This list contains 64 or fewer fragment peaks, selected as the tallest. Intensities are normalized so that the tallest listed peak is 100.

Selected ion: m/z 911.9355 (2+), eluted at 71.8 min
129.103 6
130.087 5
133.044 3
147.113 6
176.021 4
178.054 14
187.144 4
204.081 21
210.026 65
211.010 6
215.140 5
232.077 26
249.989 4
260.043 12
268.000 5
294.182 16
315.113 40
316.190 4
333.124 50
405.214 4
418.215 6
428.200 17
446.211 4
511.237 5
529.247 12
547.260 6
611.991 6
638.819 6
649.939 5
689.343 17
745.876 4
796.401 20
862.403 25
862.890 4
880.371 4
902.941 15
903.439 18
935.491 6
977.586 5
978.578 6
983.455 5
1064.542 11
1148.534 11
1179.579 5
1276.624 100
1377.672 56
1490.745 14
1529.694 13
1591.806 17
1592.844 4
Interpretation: C[+57.0215]ATITPDEQRVEEFK 99%
Modified residues: carbamidomethylation on C1; Theoretical neutral mass: 1821.8567 Da; Matched intensity: 74%; Backbone bonds with an ion: 9 of 14; Measured neutral mass: 1821.856 Da; Order taken from the database: C1-A2, Q9-E13
Peak assignments:
129.103 6 y1-H2O+
130.087 5 y1-NH3+
133.044 3 a1+
147.113 6 y1+
176.021 4 n/a
178.054 14 n/a
187.144 4 internal TI-CO
204.081 21 a2+
210.026 65 n/a
211.010 6 n/a
215.140 5 internal TI
232.077 26 b2+
249.989 4 n/a
260.043 12 n/a
268.000 5 n/a
294.182 16 y2+
315.113 40 b3-H2O+
316.190 4 internal TIT
333.124 50 b3+
405.214 4 y3-H2O+
418.215 6 a4+
428.200 17 b4-H2O+
446.211 4 b4+
511.237 5 n/a
529.247 12 b5-H2O+
547.260 6 b5+
611.991 6 n/a
638.819 6 y10++
649.939 5 n/a
689.343 17 y11++
745.876 4 y12++
796.401 20 y13++
862.403 25 n/a
862.890 4 n/a
880.371 4 n/a
902.941 15 p-H2O++
903.439 18 p-NH3++
935.491 6 y7+
977.586 5 n/a
978.578 6 n/a
983.455 5 n/a
1064.542 11 y8+
1148.534 11 n/a
1179.579 5 y9+
1276.624 100 y10+
1377.672 56 y11+
1490.745 14 y12+
1529.694 13 b13+
1591.806 17 y13+
1592.844 4 n/a

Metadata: The protein sample was treated with trypsin for digestion. The instrument was Q Exactive.